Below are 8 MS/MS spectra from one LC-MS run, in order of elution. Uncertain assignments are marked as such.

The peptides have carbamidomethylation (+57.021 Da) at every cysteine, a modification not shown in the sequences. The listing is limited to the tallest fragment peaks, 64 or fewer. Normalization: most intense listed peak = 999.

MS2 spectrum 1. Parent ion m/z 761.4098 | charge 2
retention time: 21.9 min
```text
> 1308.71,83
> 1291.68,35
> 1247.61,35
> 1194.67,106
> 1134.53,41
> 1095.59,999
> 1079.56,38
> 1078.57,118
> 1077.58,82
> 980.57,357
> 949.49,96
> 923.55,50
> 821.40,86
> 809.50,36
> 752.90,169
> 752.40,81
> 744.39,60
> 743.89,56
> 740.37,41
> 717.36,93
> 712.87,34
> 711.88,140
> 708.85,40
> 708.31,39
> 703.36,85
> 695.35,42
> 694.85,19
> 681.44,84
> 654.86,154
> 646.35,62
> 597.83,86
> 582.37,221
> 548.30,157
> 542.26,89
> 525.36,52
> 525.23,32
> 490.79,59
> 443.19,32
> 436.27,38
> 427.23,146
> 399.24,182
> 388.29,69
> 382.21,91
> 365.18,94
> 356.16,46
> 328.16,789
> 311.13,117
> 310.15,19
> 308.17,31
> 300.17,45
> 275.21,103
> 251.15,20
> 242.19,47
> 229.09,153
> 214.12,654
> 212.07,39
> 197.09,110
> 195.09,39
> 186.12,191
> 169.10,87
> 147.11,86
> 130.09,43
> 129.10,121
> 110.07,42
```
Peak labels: 147.11 (y1+ +K), 275.21 (y2+ +K), 388.29 (y3+ +L), 525.36 (y4+ +H), 582.37 (y5+ +G), 681.44 (y6+ +V), 809.50 (y7+ +Q), 923.55 (y8+ +N), 980.57 (y9+ +G), 490.79 (y9++), 1095.59 (y10+ +N(deam)), 548.30 (y10++), 1194.67 (y11+ +V), 597.83 (y11++), 1308.71 (y12+ +N), 654.86 (y12++), 711.88 (y13++ +N), 214.12 (b2+ +VN), 328.16 (b3+ +N), 427.23 (b4+ +V), 542.26 (b5+ +N(deam)), 1134.53 (b11+), 1247.61 (b12+ +L), 129.10 (y1-H2O+), 130.09 (y1-NH3+), 1078.57 (y10-NH3+), 1291.68 (y12-NH3+), 646.35 (y12-NH3++), 703.36 (y13-NH3++), 197.09 (b2-NH3+), 310.15 (b3-H2O+), 311.13 (b3-NH3+), 525.23 (b5-NH3+), 186.12 (a2+), 300.17 (a3+), 399.24 (a4+), 752.40 (prec-H2O++), 752.90 (prec-NH3++), 195.09 (int(GH)), 229.09 (int(NN)), 242.19 (int(LK)), 251.15 (int(HL)), 308.17 (int(GHL)), 436.27 (int(GHLK)), 443.19 (int(NNVN(deam))), 110.07 (Imm-H)
Peptide: VNNVN(deam)GNQVGHLKK
Estimated probability: 99%
Lower-ranked matches: none found
Cleavages seen: 13 of 13 | Taxon: Homo sapiens | Order not fixed by the main ion series: none

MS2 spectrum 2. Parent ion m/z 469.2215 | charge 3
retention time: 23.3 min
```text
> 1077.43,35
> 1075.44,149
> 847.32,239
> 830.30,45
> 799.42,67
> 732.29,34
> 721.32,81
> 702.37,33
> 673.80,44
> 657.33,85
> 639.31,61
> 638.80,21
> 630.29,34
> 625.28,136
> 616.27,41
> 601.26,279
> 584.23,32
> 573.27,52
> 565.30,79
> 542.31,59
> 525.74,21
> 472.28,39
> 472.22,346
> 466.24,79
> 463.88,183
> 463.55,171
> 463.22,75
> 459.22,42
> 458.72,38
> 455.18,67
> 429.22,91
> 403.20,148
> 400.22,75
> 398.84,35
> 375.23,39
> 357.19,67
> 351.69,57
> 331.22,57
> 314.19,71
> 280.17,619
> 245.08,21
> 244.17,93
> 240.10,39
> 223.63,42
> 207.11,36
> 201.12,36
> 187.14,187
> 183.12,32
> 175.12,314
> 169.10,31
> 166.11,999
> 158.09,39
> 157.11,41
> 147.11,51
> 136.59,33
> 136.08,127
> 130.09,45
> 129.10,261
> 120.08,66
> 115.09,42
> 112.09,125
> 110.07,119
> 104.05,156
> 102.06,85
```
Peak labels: 175.12 (y1+ +R), 331.22 (y2+ +R), 166.11 (y2++), 223.63 (y3++ +D), 280.17 (y4++ +L), 403.20 (y6++ +MD), 625.28 (y10++), 357.19 (b3+ +RAE), 472.22 (b4+ +D), 601.26 (b5+ +E), 732.29 (b6+ +M), 847.32 (b7+ +D), 1075.44 (b9+ +LD), 616.27 (b10++ +R), 157.11 (y1-H2O+), 158.09 (y1-NH3+), 314.19 (y2-NH3+), 429.22 (y3-NH3+), 542.31 (y4-NH3+), 657.33 (y5-NH3+), 458.72 (y7-H2O++), 455.18 (b4-NH3+), 584.23 (b5-NH3+), 830.30 (b7-NH3+), 573.27 (a5+), 463.22 (prec-H2O+++), 463.55 (prec-NH3+++), 245.08 (int(ED)), 102.06 (Imm-E), 104.05 (Imm-M), 112.09 (Imm-R-NH3), 459.22 (y7-H2O++ isotope), 463.88 (prec-NH3+++ isotope)
Peptide: RAEDEMDLDRR
Estimated probability: 99%
Lower-ranked matches: none found
Cleavages seen: 9 of 10 | Taxon: Homo sapiens | Order not fixed by the main ion series: A2-E3

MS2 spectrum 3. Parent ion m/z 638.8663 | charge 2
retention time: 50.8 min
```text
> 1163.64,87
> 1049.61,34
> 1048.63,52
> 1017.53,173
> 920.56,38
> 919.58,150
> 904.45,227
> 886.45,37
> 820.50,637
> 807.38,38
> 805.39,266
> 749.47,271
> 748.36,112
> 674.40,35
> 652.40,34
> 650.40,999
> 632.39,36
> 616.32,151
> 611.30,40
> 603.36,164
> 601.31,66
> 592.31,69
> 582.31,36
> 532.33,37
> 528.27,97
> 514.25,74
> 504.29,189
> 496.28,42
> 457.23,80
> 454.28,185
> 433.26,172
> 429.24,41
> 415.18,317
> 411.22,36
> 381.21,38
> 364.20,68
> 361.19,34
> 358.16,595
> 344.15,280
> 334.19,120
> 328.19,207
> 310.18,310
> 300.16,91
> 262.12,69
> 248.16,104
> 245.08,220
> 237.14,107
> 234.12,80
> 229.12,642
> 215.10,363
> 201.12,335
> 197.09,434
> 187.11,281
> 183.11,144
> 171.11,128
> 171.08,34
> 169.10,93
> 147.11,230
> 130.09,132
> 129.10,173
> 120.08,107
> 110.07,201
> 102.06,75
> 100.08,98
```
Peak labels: 147.11 (y1+ +K), 454.28 (y4+ +HVA), 650.40 (y6+ +PV), 749.47 (y7+ +V), 820.50 (y8+ +A), 919.58 (y9+ +V), 1163.64 (y11+ +DE), 229.12 (b2+ +ID), 358.16 (b3+ +E), 457.23 (b4+ +V), 528.27 (b5+ +A), 129.10 (y1-H2O+), 130.09 (y1-NH3+), 201.12 (a2+), 429.24 (a4+), 171.11 (int(VA)), 237.14 (int(VH)), 245.08 (int(DE)), 300.16 (int(EVA)), 334.19 (int(PVH)), 344.15 (int(DEV)), 415.18 (int(DEVA)), 433.26 (int(VPVH)), 504.29 (int(PVHVA)), 102.06 (Imm-E), 110.07 (Imm-H)
Peptide: IDEVAVPVHVAK
Estimated probability: 99%
Lower-ranked matches: none found
Cleavages seen: 8 of 11 | Taxon: Homo sapiens | Order not fixed by the main ion series: P7-V8, H9-A11

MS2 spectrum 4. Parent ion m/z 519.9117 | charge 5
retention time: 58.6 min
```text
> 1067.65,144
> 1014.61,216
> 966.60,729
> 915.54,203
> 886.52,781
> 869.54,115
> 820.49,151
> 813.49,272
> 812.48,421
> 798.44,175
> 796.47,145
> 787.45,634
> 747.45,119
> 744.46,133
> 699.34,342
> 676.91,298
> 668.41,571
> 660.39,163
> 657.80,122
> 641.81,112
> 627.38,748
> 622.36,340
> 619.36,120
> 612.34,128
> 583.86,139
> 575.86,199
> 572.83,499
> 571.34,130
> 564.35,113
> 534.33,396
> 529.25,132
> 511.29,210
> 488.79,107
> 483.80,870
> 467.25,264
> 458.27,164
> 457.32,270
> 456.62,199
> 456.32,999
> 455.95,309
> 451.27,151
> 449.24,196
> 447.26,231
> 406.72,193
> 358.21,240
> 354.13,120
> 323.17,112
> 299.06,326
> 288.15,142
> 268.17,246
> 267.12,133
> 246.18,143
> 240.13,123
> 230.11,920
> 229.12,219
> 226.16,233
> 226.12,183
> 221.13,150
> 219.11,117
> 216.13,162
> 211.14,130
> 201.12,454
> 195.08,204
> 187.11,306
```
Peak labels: 246.18 (y2+ +VK), 571.34 (y5+ +DPL), 869.54 (y8+ +AVK), 966.60 (y9+ +P), 483.80 (y9++), 1067.65 (y10+ +T), 534.33 (y10++), 583.86 (y11++ +V), 627.38 (y12++ +S), 676.91 (y13++ +V), 564.35 (y17+++), 230.11 (b2+ +TQ), 358.21 (b3+ +K), 488.79 (b9++), 572.83 (b11++ +PA), 622.36 (b12++ +V), 187.11 (int(VS)), 201.12 (int(VT)), 211.14 (int(PL)), 226.12 (int(PQ)), 226.16 (int(KP)), 240.13 (int(APA)), 268.17 (int(PAV)), 288.15 (int(SVT)), 323.17 (int(PPQ)), 451.27 (int(QKPP)), 511.29 (int(PAVKD)), 619.36 (int(PPQKPA))
Peptide: TQKPPQKPAPAVVSVTPAVKDPLVK
Estimated probability: 99%
Lower-ranked matches: none found
Cleavages seen: 13 of 24 | Taxon: Homo sapiens | Order not fixed by the main ion series: T1-Q2, P4-P8, P10-A11, A18-K20, D21-L23, V24-K25

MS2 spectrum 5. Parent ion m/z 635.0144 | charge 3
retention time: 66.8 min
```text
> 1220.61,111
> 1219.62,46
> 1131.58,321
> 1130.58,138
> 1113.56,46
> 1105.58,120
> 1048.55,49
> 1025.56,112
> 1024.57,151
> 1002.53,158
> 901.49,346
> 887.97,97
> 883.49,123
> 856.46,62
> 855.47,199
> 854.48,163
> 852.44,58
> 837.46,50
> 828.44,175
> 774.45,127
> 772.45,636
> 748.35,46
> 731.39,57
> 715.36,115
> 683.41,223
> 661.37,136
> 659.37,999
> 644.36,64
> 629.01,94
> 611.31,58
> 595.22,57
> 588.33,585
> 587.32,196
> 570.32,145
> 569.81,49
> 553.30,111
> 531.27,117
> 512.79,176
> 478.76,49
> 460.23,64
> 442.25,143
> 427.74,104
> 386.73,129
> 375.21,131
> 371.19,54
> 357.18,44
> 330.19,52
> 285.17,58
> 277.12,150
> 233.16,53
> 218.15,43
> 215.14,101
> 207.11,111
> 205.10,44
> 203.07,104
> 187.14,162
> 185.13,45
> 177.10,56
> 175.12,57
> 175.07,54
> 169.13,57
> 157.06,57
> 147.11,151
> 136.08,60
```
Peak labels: 147.11 (y1+ +K), 375.21 (y3+ +PM), 588.33 (y5+ +GR), 659.37 (y6+ +A), 330.19 (y6++), 772.45 (y7+ +L), 386.73 (y7++), 901.49 (y8+ +E), 1048.55 (y9+ +F), 1105.58 (y10+ +G), 553.30 (y10++), 1219.62 (y11+ +N), 570.32 (b5+), 683.41 (b6+ +L), 854.48 (b8+ +NG), 427.74 (b8++), 1130.58 (b10+ +FE), 883.49 (y8-H2O+), 442.25 (y8-H2O++), 837.46 (b8-NH3+), 1113.56 (b10-NH3+), 629.01 (prec-NH3+++), 177.10 (int(GF-CO)), 185.13 (int(AL)), 205.10 (int(GF)), 277.12 (int(FE)), 285.17 (int(AGR)), 371.19 (int(LEQ)), 1131.58 (b10+ isotope)
Peptide: KALEQLNGFELAGRPMK as its M+1 isotope
Estimated probability: 80%
Lower-ranked matches: KALEQLN(deam)GFELAGRPMK, 10%
Taxon: Homo sapiens

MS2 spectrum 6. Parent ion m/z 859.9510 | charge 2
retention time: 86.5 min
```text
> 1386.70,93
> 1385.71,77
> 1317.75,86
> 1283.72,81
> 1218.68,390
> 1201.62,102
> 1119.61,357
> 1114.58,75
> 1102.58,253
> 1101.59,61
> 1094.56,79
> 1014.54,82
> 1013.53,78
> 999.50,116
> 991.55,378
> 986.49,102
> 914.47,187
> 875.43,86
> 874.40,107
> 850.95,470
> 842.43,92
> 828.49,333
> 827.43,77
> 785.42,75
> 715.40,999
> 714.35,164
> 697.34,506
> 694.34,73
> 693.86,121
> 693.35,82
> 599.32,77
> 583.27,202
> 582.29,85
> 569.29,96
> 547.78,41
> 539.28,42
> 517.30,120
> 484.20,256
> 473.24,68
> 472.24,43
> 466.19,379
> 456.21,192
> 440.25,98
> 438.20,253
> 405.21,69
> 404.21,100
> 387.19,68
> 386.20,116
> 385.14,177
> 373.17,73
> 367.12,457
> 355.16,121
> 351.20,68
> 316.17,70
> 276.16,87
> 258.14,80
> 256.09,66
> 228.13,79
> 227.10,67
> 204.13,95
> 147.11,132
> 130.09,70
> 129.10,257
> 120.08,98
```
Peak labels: 147.11 (y1+ +K), 276.16 (y2+ +E), 404.21 (y3+ +Q), 517.30 (y4+ +L), 715.40 (y6+ +PT), 828.49 (y7+ +L), 991.55 (y8+ +Y), 1119.61 (y9+ +Q), 1218.68 (y10+ +V), 1317.75 (y11+ +V), 129.10 (y1-H2O+), 130.09 (y1-NH3+), 258.14 (y2-H2O+), 386.20 (y3-H2O+), 387.19 (y3-NH3+), 1101.59 (y9-H2O+), 1102.58 (y9-NH3+), 385.14 (b4-NH3+), 484.20 (b5-NH3+), 582.29 (b6-H2O+), 583.27 (b6-NH3+), 874.40 (b8-NH3+), 986.49 (b9-H2O+), 850.95 (prec-H2O++), 228.13 (int(VQ)), 373.17 (int(N(deam)GTV)), 405.21 (int(QYL)), 440.25 (int(PTLQ)), 472.24 (int(TLQE)), 569.29 (int(PTLQE))
Peptide: QN(deam)GTVVQYLPTLQEK
Estimated probability: 99%
Lower-ranked matches: none found
Cleavages seen: 10 of 14 | Taxon: Homo sapiens | Order not fixed by the main ion series: Q1-T4, P10-T11

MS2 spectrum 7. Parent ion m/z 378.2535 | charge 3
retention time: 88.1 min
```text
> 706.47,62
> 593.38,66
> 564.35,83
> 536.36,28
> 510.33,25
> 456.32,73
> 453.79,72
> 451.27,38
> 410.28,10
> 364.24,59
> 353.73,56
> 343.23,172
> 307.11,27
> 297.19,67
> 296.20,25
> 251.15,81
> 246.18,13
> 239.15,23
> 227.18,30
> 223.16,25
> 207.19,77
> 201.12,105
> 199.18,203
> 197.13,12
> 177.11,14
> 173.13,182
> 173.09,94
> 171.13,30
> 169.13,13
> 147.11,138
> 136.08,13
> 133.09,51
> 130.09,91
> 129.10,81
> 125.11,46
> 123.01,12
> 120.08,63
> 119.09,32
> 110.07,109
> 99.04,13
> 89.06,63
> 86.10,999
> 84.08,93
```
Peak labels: 147.11 (y1+ +K), 246.18 (y2+ +V), 343.23 (y3+ +P), 456.32 (y4+ +L), 593.38 (y5+ +H), 297.19 (y5++), 706.47 (y6+ +I), 353.73 (y6++), 410.28 (y7++ +L), 453.79 (y8++ +S), 510.33 (y9++ +L), 227.18 (b2+ +LL), 129.10 (y1-H2O+), 130.09 (y1-NH3+), 296.20 (b3-H2O+), 199.18 (a2+), 169.13 (int(PV-CO)), 173.13 (int(LS-CO)), 197.13 (int(PV)), 201.12 (int(LS)), 223.16 (int(IH-CO)), 251.15 (int(IH)), 364.24 (int(LIH)), 451.27 (int(SLIH)), 84.08 (Imm-K-NH3), 86.10 (Imm-L/I), 110.07 (Imm-H)
Peptide: LLSLIHLPVK
Estimated probability: 99%
Lower-ranked matches: none found
Cleavages seen: 9 of 9 | Taxon: Homo sapiens | Order not fixed by the main ion series: none

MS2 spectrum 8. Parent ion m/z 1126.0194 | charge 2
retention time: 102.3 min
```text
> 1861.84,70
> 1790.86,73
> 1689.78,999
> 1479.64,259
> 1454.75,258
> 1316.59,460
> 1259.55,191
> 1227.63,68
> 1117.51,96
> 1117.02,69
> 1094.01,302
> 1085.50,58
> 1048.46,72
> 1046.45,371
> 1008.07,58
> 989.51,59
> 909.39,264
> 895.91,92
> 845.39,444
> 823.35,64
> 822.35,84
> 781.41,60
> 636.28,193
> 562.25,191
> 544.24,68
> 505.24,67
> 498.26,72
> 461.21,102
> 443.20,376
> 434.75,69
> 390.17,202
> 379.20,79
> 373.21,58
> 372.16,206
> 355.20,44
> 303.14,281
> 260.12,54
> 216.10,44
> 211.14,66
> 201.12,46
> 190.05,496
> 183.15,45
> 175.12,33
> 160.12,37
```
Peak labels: 175.12 (y1+ +R), 505.24 (y4+ +NSE), 636.28 (y5+ +M), 822.35 (y6+ +W), 909.39 (y7+ +S), 1046.45 (y8+ +H), 1259.55 (y10+ +NV), 1316.59 (y11+ +G), 1479.64 (y12+ +Y), 1689.78 (y14+ +PL), 845.39 (y14++), 1790.86 (y15+ +T), 895.91 (y15++), 1861.84 (y16+ +A), 190.05 (b1+ +(ac)-M(ox)), 303.14 (b2+ +L), 390.17 (b3+ +S), 461.21 (b4+ +A), 562.25 (b5+ +T), 372.16 (b3-H2O+), 443.20 (b4-H2O+), 498.26 (b5-CH4SO+), 544.24 (b5-H2O+), 1117.02 (prec-H2O++), 1117.51 (prec-NH3++), 183.15 (int(PL-CO)), 201.12 (int(LS)), 211.14 (int(PL)), 260.12 (int(SAT)), 373.21 (int(LSAT))
Peptide: (ac)-M(ox)LSATPLYGNVHSWMNSER
Estimated probability: 99%
Lower-ranked matches: none found
Cleavages seen: 14 of 18 | Taxon: Homo sapiens | Order not fixed by the main ion series: P6-L7, N10-V11, N16-E18

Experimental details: Derived from Homo sapiens. Experimental condition: method: label-free. The protease used was trypsin. Fragmentation used: HCD.